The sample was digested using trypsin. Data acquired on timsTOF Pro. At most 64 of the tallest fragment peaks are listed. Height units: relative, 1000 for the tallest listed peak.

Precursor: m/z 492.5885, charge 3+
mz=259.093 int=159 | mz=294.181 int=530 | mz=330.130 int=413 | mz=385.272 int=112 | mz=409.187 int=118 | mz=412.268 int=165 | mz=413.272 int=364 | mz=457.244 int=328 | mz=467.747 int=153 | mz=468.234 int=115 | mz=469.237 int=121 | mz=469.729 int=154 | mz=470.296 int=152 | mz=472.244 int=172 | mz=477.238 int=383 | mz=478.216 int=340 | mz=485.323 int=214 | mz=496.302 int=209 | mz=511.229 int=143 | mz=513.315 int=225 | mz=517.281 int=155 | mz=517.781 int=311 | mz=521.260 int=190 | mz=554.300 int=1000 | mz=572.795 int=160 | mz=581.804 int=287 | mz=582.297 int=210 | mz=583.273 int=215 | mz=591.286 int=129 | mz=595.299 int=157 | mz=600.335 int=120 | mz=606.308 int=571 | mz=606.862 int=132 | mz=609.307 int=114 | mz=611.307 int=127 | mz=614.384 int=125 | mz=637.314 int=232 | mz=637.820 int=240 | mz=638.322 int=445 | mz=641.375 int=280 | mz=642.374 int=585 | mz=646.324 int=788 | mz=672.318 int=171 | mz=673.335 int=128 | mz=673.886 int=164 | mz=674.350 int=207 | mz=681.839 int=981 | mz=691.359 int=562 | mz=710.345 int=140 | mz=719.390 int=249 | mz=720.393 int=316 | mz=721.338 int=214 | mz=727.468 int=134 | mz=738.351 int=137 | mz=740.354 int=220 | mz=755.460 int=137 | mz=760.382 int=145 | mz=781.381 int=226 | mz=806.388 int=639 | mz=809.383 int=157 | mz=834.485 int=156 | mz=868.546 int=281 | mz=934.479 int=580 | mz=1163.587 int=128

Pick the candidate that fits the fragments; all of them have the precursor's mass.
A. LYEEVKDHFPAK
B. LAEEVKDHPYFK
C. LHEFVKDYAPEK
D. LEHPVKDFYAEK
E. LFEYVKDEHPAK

B - LAEEVKDHPYFK. Match counts for b and y ions: 1 for A, 11 for B, 1 for C, 2 for D and 1 for E.

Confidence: 99%
Ion assignments:
554.30 y4
681.84 y11^2+
646.32 y10^2+
806.39 y6
934.48 y7
691.36 y5
294.18 y2
330.13 int AEE
457.24 y3
581.80 y9^2+
637.82 y10-NH3^2+
637.31 y10-H2O^2+
583.27 b10-NH3^2+
472.24 int EVKD
572.80 y9-H2O^2+
517.28 y8^2+
467.75 y7^2+
673.34 y11-NH3^2+